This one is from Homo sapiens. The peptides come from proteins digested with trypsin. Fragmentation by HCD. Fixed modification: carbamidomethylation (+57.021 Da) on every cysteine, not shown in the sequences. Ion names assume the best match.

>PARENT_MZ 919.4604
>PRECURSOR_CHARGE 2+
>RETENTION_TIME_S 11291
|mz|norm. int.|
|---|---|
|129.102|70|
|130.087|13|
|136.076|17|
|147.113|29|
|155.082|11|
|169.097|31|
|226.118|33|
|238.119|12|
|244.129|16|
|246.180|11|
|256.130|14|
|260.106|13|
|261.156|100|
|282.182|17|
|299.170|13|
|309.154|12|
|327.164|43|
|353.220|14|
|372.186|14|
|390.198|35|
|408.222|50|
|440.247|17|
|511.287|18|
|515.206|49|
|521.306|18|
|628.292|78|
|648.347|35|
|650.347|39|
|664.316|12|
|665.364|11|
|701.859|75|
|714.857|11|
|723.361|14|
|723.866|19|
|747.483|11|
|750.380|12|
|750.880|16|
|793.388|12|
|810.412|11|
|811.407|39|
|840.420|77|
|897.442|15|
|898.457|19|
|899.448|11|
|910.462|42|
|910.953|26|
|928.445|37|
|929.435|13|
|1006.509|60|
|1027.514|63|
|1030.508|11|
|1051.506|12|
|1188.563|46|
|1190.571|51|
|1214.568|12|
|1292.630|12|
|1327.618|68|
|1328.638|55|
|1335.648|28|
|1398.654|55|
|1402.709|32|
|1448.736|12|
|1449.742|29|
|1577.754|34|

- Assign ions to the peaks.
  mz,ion
129.102,y1-18
130.087,y1-17
136.076,imm(Y)
147.113,y1
169.097,int. PA
238.119,b3-18
244.129,y2-17
256.130,b3
261.156,y2
282.182,int. PAL
299.170,a4
309.154,b4-18
327.164,b4
353.220,int. PALA
372.186,y3-18
390.198,y3
440.247,b5
511.287,b6
648.347,b7
650.347,y5
664.316,y10(2+)
793.388,b8-18
811.407,b8
840.420,y14(2+)
910.462,b9
910.953,p-17(2+)
928.445,y7
1027.514,y8
1188.563,b11
1190.571,y9
1327.618,y10
1335.648,b12
1398.654,y11
1448.736,b13
1577.754,b14

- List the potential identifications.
  ASPALAHYVYDFLENK 99%